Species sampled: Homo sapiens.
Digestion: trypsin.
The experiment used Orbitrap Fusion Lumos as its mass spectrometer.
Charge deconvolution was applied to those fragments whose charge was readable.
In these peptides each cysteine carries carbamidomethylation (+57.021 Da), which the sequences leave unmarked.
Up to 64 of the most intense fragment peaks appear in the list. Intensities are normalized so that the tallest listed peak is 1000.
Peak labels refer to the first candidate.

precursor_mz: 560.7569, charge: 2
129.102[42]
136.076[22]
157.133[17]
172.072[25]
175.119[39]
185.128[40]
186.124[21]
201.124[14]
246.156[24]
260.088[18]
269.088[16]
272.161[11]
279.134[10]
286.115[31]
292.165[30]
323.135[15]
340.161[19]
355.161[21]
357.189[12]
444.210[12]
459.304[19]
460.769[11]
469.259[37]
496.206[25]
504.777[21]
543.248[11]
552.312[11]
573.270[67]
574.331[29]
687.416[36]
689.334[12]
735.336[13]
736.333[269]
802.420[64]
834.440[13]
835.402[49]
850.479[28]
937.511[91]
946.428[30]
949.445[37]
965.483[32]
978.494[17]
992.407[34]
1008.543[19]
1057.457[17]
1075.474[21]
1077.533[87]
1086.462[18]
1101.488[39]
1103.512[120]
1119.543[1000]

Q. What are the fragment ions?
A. y1 +R[Label:13C(6)15N(4)] (185.13), y4 +CLD (573.27), y5 +Y (736.33), y6 +V (835.40), y7 +N (949.45), b2 +GN (172.07), b3 +N (286.12), b3-NH3 (269.09), imm Y (136.08)

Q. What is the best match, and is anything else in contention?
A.
1) GNNVYCLDR[Label:13C(6)15N(4)]	99%

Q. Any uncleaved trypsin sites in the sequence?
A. Count: 0.

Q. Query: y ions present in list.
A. y1, y4, y5, y6 and y7.

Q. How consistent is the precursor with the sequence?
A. Using the theoretical m/z of 560.7576, one obtains an error of -1.3 ppm.